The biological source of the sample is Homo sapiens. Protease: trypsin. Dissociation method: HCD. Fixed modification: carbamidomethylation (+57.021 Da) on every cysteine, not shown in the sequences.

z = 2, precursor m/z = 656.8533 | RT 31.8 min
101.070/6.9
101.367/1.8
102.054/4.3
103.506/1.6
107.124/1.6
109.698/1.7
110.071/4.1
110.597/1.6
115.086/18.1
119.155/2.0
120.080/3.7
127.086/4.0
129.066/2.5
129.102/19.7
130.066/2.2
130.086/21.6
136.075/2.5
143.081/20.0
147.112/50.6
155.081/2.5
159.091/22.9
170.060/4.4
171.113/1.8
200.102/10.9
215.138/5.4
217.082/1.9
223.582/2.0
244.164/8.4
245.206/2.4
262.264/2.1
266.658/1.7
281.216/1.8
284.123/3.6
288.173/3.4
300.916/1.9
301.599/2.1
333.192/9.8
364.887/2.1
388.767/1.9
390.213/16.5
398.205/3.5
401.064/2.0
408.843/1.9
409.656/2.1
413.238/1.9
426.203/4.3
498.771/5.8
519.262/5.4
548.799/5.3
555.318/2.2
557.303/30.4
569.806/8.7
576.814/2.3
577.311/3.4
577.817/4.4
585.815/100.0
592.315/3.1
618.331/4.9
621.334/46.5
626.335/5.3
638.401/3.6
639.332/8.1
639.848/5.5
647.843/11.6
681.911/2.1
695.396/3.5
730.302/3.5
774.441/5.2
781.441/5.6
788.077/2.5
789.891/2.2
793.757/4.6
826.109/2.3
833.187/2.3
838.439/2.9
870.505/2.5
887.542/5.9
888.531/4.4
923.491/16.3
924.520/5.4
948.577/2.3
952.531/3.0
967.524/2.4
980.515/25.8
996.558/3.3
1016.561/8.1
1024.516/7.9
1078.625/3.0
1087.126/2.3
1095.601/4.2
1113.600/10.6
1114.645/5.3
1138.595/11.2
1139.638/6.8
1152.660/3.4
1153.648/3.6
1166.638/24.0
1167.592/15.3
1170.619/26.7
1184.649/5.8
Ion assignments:
internal-AG-28	101.07
immonium E	102.05
a2	115.09
internal-GP-28	127.09
internal-AG	129.07
y1-18	129.10
y1-17	130.09
b2	143.08
y1	147.11
internal-GP	155.08
immonium W	159.09
b3	200.10
internal-GPE	284.12
y2	333.19
y3	390.21
a5	398.21
b5	426.20
y4	519.26
y9-17^2	548.80
y9^2	557.30
y10-18^2	576.81
y10-17^2	577.31
y10-17^2 isotope	577.82
y10^2	585.82
y5	618.33
y11^2	621.33
precursor-18^2	647.84
b9	923.49
b10	980.52
y8	1016.56
y9-18	1095.60
y9	1113.60
y10	1170.62
First choice: AAGPELRVEGWK, probability 0.99
Modifications: none
Formula: C59H93N17O17
Monoisotopic mass: 1311.6935 Da
Mass error: -1.1 ppm
Explained intensity: 66%
Cleavages seen: 10 of 11
Source protein: Queuosine 5'-phosphate N-glycosylase/hydrolase (QNG1, Q5T6V5)
Location: 39-50
Observed mass: 1311.692 Da
Order taken from the database: L6-R7